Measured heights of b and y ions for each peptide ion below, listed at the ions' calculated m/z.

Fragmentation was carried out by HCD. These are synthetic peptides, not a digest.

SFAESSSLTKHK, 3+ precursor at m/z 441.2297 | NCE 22
235.108 / 15.0 (b2)
284.172 / 1.0 (y2)
306.145 / 2.0 (b3)
444.251 / 7.0 (y8++)
508.772 / 11.0 (y9++)
544.291 / 100.0 (y10++)
617.825 / 4.0 (y11++)
887.495 / 1.0 (y8)

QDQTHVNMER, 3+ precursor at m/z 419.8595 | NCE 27
175.119 / 28.2 (y1)
218.105 / 2.6 (y3++)
244.093 / 16.7 (b2)
304.162 / 21.8 (y2)
324.660 / 2.6 (y5++)
393.190 / 48.7 (y6++)
435.202 / 42.3 (y3)
443.714 / 60.3 (y7++)
507.743 / 7.7 (y8++)
549.245 / 100.0 (y4)
565.256 / 41.0 (y9++)
648.313 / 75.6 (y5)
785.372 / 15.4 (y6)
886.420 / 5.1 (y7)

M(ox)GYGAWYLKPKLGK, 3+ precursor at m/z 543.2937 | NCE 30
147.113 / 21.1 (y1)
204.134 / 23.3 (y2)
205.064 / 15.6 (b2)
271.687 / 1.1 (y5++)
317.218 / 18.9 (y3)
335.734 / 5.6 (y6++)
368.127 / 10.0 (b3)
392.276 / 2.2 (y7++)
445.313 / 4.4 (y4)
473.808 / 14.4 (y8++)
496.186 / 2.2 (b5)
542.366 / 100.0 (y5)
566.847 / 23.3 (y9++)
602.366 / 7.8 (y10++)
630.877 / 62.2 (y11++)
670.461 / 33.3 (y6)
682.265 / 2.2 (b6)
712.408 / 18.9 (y12++)
740.919 / 25.6 (y13++)
783.545 / 28.9 (y7)
845.329 / 1.1 (b7)
946.608 / 20.0 (y8)
1132.688 / 4.4 (y9)
1260.746 / 1.1 (y11)

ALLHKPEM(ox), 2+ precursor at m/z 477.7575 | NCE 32
166.053 / 42.0 (y1)
185.128 / 56.0 (b2)
295.096 / 6.0 (y2)
298.213 / 3.0 (b3)
329.155 / 61.0 (y5++)
385.697 / 50.0 (y6++)
392.149 / 100.0 (y3)
435.271 / 8.0 (b4)
442.239 / 15.0 (y7++)
520.244 / 55.0 (y4)
563.366 / 8.0 (b5)
657.302 / 58.0 (y5)
770.387 / 30.0 (y6)
789.462 / 5.0 (b7)
883.471 / 2.0 (y7)

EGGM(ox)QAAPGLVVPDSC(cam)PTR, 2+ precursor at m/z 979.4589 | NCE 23
175.119 / 1.0 (y1)
373.219 / 5.0 (y3)
391.128 / 3.0 (b4)
519.187 / 3.0 (b5)
533.250 / 2.0 (y4)
590.224 / 12.0 (b6)
620.282 / 6.0 (y5)
649.332 / 2.0 (y12++)
661.261 / 64.0 (b7)
684.851 / 1.0 (y13++)
735.309 / 1.0 (y6)
758.314 / 1.0 (b8)
832.362 / 75.0 (y7)
886.427 / 2.0 (y17++)
928.419 / 9.0 (b10)
931.430 / 31.0 (y8)
1027.488 / 17.0 (b11)
1030.499 / 13.0 (y9)
1126.556 / 33.0 (b12)
1143.583 / 2.0 (y10)
1200.604 / 3.0 (y11)
1297.657 / 100.0 (y12)
1338.636 / 2.0 (b14)
1368.694 / 17.0 (y13)
1439.731 / 3.0 (y14)
1567.790 / 1.0 (y15)

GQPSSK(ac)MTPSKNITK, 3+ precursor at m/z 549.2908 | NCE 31
147.113 / 4.0 (y1)
186.087 / 22.0 (b2)
248.160 / 6.0 (y2)
394.237 / 5.0 (y7++)
475.287 / 3.0 (y4)
595.334 / 3.0 (y10++)
638.850 / 12.0 (y11++)
682.366 / 18.0 (y12++)
690.414 / 2.0 (y6)
730.893 / 100.0 (y13++)
787.467 / 19.0 (y7)
888.515 / 9.0 (y8)
1019.555 / 7.0 (y9)
1189.661 / 2.0 (y10)
1276.693 / 2.0 (y11)

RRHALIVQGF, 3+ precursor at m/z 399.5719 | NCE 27
166.086 / 71.0 (y1)
223.108 / 35.0 (y2)
261.156 / 1.0 (b4++)
313.210 / 1.0 (b2)
317.698 / 10.0 (b5++)
374.240 / 59.0 (b6++)
423.775 / 73.0 (b7++)
487.804 / 100.0 (b8++)
516.315 / 70.0 (b9++)
521.306 / 2.0 (b4)
563.319 / 2.0 (y5)
747.474 / 3.0 (b6)
846.542 / 4.0 (b7)